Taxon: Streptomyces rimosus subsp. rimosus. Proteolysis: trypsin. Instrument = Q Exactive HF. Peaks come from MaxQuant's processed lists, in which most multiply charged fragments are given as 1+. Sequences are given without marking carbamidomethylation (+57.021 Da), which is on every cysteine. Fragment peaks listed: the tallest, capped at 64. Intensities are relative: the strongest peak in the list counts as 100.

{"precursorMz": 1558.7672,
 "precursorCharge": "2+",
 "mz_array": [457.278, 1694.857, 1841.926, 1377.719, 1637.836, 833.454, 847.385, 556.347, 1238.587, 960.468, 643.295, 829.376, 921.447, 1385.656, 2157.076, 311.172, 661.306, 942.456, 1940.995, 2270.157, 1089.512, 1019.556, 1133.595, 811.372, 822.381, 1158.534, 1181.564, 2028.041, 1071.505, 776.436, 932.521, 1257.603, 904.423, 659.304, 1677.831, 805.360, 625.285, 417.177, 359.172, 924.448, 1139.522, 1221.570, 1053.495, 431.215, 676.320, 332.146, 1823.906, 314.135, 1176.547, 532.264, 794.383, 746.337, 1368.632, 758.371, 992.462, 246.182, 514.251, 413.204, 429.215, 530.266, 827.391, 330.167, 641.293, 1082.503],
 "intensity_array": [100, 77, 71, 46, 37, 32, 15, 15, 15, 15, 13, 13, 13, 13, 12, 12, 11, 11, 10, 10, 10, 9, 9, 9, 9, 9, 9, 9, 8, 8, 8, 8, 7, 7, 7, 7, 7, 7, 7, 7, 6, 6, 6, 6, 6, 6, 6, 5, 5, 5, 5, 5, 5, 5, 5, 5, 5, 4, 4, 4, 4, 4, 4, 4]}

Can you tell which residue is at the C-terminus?
Lysine (K).

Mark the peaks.
ion	m/z
y(2)	246.182
int. VPN	311.172
b(3)-H2O	314.135
int. TEV	330.167
b(3)	332.146
int. PFN	359.172
b(4)-H2O	413.204
int. TEW	417.177
int. EWL	429.215
b(4)	431.215
y(4)	457.278
b(5)-H2O	514.251
int. TEWL	530.266
b(5)	532.264
y(5)	556.347
b(6)-H2O	643.295
b(6)	661.306
y(7)	776.436
b(7)-H2O	829.376
y(8)	833.454
b(7)	847.385
y(9)	932.521
b(8)-H2O	942.456
b(8)	960.468
y(10)	1019.556
b(9)-H2O	1071.505
b(9)	1089.512
y(11)	1133.595
b(10)-H2O	1158.534
b(10)	1176.547
b(11)-H2O	1257.603
y(13)	1377.719
y(15)	1637.836
y(16)-NH3	1677.831
y(16)	1694.857
y(17)-H2O	1823.906
y(17)	1841.926
y(18)	1940.995
y(19)	2028.041
y(20)	2157.076
y(21)	2270.157

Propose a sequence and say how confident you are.
TTEVTEWLESVFGPYPFNSVGGYVPNVK
Confidence: 0.99

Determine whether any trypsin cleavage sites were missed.
Zero.

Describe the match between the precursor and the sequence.
Calculation gives m/z 1558.7662, hence an error of +0.6 ppm.

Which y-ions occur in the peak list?
y2, y4, y5, y7, y8, y9, y10, y11, y13, y15, y16, y17, y18, y19, y20 and y21.